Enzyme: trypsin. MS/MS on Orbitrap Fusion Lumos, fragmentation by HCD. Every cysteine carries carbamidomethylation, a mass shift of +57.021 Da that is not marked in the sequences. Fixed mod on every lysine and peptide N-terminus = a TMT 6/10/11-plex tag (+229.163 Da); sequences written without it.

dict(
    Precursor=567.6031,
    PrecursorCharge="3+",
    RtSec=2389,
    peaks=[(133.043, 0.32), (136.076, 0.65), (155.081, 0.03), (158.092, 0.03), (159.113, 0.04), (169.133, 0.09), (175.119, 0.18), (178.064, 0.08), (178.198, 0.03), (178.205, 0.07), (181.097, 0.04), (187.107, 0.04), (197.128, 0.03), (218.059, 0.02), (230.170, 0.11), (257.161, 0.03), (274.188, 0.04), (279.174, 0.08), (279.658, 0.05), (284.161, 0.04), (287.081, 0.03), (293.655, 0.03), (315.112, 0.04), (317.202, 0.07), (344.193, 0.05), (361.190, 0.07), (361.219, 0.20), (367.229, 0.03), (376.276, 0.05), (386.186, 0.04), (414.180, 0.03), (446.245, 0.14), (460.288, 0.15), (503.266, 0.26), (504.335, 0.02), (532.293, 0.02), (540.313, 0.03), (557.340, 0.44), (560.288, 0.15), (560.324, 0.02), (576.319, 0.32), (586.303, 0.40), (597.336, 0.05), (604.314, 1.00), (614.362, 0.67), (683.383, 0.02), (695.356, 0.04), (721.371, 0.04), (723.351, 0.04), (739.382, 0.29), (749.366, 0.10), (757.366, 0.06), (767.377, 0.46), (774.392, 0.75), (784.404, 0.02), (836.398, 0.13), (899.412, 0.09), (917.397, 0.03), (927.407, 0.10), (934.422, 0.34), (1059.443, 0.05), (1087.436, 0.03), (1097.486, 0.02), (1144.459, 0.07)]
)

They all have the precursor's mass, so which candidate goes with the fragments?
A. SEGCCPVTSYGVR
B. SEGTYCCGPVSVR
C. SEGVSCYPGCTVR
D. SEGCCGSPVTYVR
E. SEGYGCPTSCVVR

The answer is B.

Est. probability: 0.99
Identified fragments: C(cam) immonium (133.043); Y immonium (136.076); int. GP (155.081); y1-NH3+ (158.092); int. VS-CO (159.113); int. PV-CO (169.133); y1+ (175.119); int. VS (187.107); int. PV (197.128); int. CG (218.059); tag ion (230.170); y2-NH3+ (257.161); y2+ (274.188); y5++ (279.174); int. PVS (284.161); int. CGP (315.112); b1+ (317.202); y3-NH3+ (344.193); y3+ (361.219); int. CGPV (414.180); b2+ (446.245); y4+ (460.288); b3+ (503.266); y5-NH3+ (540.313); y5+ (557.340); a4+ (576.319); b4-H2O+ (586.303); y6-NH3+ (597.336); b4+ (604.314); y6+ (614.362); a5+ (739.382); b5-H2O+ (749.366); y7-NH3+ (757.366); b5+ (767.377); y7+ (774.392); a6+ (899.412); y8-NH3+ (917.397); b6+ (927.407); y8+ (934.422); a7+ (1059.443); b7+ (1087.436); y9+ (1097.486); b8+ (1144.459)